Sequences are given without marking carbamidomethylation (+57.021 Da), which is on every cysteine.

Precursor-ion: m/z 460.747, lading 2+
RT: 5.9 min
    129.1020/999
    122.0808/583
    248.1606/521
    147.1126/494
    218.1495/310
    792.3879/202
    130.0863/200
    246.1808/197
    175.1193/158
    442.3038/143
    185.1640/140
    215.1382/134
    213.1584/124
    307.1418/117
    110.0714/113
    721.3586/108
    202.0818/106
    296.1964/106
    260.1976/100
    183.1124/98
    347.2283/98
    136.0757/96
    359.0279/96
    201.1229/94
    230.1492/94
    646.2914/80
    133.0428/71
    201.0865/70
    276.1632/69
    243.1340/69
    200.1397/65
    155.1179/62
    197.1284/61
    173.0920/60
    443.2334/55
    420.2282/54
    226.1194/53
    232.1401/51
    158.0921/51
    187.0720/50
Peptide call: KAATELCK [0.99]
Modifications: only the fixed ones
Calculated monoisotopic mass: 919.4797 Da
Share of listed intensity explained: 38%
Backbone bonds with an ion: 5 of 7
Ions assigned:
    129.1020/999 [y1-H2O+]
    122.0808/583 [none]
    248.1606/521 [none]
    147.1126/494 [y1+]
    218.1495/310 [none]
    792.3879/202 [y7+]
    130.0863/200 [y1-NH3+]
    246.1808/197 [none]
    175.1193/158 [none]
    442.3038/143 [none]
    185.1640/140 [none]
    215.1382/134 [none]
    213.1584/124 [none]
    307.1418/117 [y2+]
    110.0714/113 [none]
    721.3586/108 [y6+]
    202.0818/106 [none]
    296.1964/106 [none]
    260.1976/100 [none]
    183.1124/98 [b2-NH3+]
    347.2283/98 [none]
    136.0757/96 [none]
    359.0279/96 [none]
    201.1229/94 [none]
    230.1492/94 [none]
    646.2914/80 [none]
    133.0428/71 [imm(C(cam))]
    201.0865/70 [none]
    276.1632/69 [none]
    243.1340/69 [none]
    200.1397/65 [b2+]
    155.1179/62 [none]
    197.1284/61 [none]
    173.0920/60 [none]
    443.2334/55 [none]
    420.2282/54 [y3+]
    226.1194/53 [none]
    232.1401/51 [none]
    158.0921/51 [none]
    187.0720/50 [none]

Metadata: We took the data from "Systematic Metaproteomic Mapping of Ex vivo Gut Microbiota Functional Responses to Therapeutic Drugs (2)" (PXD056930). Sample details: organism: human gut metagenome; material: feces (ex vivo cultured gut microbiota). The digesting enzyme was trypsin. Tandem mass spectra were obtained on Orbitrap Exploris 480 by means of HCD fragmentation.